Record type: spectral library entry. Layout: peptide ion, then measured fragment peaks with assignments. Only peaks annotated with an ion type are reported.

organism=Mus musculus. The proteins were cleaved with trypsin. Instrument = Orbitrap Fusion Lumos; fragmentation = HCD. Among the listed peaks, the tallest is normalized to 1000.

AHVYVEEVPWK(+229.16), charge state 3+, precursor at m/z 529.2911
136.076;33 immonium Y,
159.092;27 immonium W,
181.108;33 a2,
209.103;426 b2,
209.140;22 internal-HV-CO,
230.170;129 cleaved tag,
235.144;36 internal-VY-CO,
237.134;36 internal-HV,
241.082;30 internal-EE-H2O,
256.144;105 internal-PW-CO,
259.093;31 internal-EE,
263.139;54 internal-VY,
273.168;35 y2-NH3²⁺,
284.139;59 internal-PW,
290.161;33 b3-H2O,
308.172;558 b3,
330.208;305 y3²⁺,
358.161;32 internal-VEE,
376.276;701 y1,
400.198;21 internal-HVY,
443.240;54 a4,
471.235;228 b4,
521.225;20 internal-YVEE,
542.309;63 a5,
545.329;29 y2-NH3,
562.355;1000 y2,
570.304;192 b5,
659.408;809 y3,
671.351;36 a6,
699.346;211 b6,
800.394;58 a7,
828.388;202 b7,
927.457;16 b8
Conf.: confident

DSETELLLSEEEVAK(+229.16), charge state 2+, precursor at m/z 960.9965
175.071;66 a2,
185.055;76 b2-H2O,
199.071;89 internal-SE-H2O,
199.180;78 internal-LL-CO,
203.066;112 b2,
213.087;201 internal-ET-H2O,
215.139;167 internal-EL-CO,
217.082;134 internal-SE,
227.175;81 internal-LL,
230.170;516 cleaved tag,
231.097;334 internal-ET,
243.134;257 internal-EL,
300.119;167 internal-SET-H2O,
314.098;215 b3-H2O,
318.130;74 internal-SET,
326.171;89 internal-TEL-H2O,
332.109;103 b3,
344.182;261 internal-TEL,
346.124;108 internal-SEE,
376.276;979 y1,
415.146;317 b4-H2O,
433.156;125 b4,
447.313;1000 y2,
475.167;79 internal-SEEE,
544.189;387 b5-H2O,
546.381;461 y3,
562.199;233 b5,
657.272;213 b6-H2O,
675.283;223 b6,
675.424;299 y4,
770.356;80 b7-H2O,
786.456;71 y5-H2O,
788.367;71 b7,
804.466;340 y5,
915.498;97 y6-H2O,
933.508;315 y6,
1002.531;83 y7-H2O,
1020.540;905 y7,
1021.543;992 y7+i,
1133.624;509 y8,
1134.627;666 y8+i,
1246.708;215 y9,
1247.711;329 y9+i
Conf.: confident

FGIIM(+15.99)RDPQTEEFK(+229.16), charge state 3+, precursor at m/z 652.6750
120.081;921 immonium F,
177.102;114 a2,
203.103;80 internal-TE-CO,
205.097;260 b2,
226.118;119 internal-PQ,
230.170;405 cleaved tag,
231.097;74 internal-TE,
318.181;192 b3,
376.276;904 y1,
523.344;1000 y2,
532.255;127 internal-IM(+15.99)RD,
554.299;63 y7²⁺,
634.375;190 y3-H2O,
681.348;57 y9-NH3²⁺,
689.861;137 y9²⁺,
731.381;394 y10-CH4SO²⁺,
763.378;77 y10²⁺,
763.419;130 y4-H2O,
781.429;500 y4,
785.430;356 b7-CH4SO,
787.923;660 y11-CH4SO²⁺,
819.922;98 y11²⁺,
849.429;201 b7,
864.465;150 y5-H2O,
882.477;636 y5,
993.507;110 y6-NH3,
1010.538;161 y6,
1074.542;74 b9,
1107.588;341 y7,
1222.611;63 y8
Conf.: confident